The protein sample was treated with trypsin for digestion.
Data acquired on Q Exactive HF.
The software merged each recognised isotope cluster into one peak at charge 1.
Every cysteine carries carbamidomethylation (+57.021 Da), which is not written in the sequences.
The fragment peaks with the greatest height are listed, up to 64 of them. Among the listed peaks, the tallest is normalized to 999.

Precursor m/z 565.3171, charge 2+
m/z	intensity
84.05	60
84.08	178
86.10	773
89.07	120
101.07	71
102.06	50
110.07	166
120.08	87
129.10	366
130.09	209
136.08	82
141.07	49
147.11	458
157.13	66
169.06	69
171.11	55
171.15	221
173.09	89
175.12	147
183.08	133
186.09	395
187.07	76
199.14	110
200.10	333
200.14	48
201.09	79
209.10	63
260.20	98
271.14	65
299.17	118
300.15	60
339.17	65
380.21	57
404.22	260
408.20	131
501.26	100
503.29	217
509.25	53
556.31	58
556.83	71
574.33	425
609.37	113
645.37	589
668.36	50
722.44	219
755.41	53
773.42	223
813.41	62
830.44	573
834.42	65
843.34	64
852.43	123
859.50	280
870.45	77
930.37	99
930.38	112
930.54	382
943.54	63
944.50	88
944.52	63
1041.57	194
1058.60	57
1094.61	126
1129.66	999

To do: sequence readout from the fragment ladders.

For the precursor at m/z 565.3171 in charge state 2+, the neutral mass is 1128.620 Da.

Series: y; read from: C-terminus; start: water plus a proton (19.018):
y1 147.11: +128.09 = K
y2 260.20: +113.09 = L/I
y 609.37: +349.17 = a gap, left open
y 859.50: +250.13 = a gap that may be H + L/I (this step gives no order)
y 930.54: +71.04 = A
y 1058.60: +128.06 = Q
From the last y ion to the whole peptide (MH+): 71.03 = A

The b-ion series, read from the N-terminus, with a start of 1.007 (one proton):
b2 200.10: +199.09 = a gap that may be A + Q (this step gives no order)
b3 271.14: +71.04 = A
b4 408.20: +137.06 = H
b6 668.36: +260.16 = a gap that may be F + L/I (this step gives no order)
b8 870.45: +202.09 = a gap that may be A + M, or T + T (this step gives no order)
MH+ minus water minus the last b ion: 241.17 = a gap that may be K + L/I (this step gives no order)

The complement of y 609.37 lies 113.06 from b 408.20: L/I
The complement of y 609.37 lies 147.10 from b 668.36: F

Result: AQAHLF[gap 202.09]LK, incomplete where a mass is shown. Read L as L or I.

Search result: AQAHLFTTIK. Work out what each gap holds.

Gap 202.09 -> TT (202.095)
Whole peptide: calculated 1128.629 Da, measured 1128.620.

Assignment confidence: 99%
What each peak is:
86.10  Imm-L/I
147.11  y1
930.54  y8
129.10  y1-18
200.10  b2
859.50  y7
130.09  y1-17
1041.57  y9-17
84.08  Imm-K-17
110.07  Imm-H
183.08  b2-17
408.20  b4
852.43  b8-18
609.37  y5
260.20  y2
120.08  Imm-F
870.45  b8
101.07  Imm-Q
271.14  b3
84.05  Imm-Q-17
1058.60  y9
380.21  a4
668.36  b6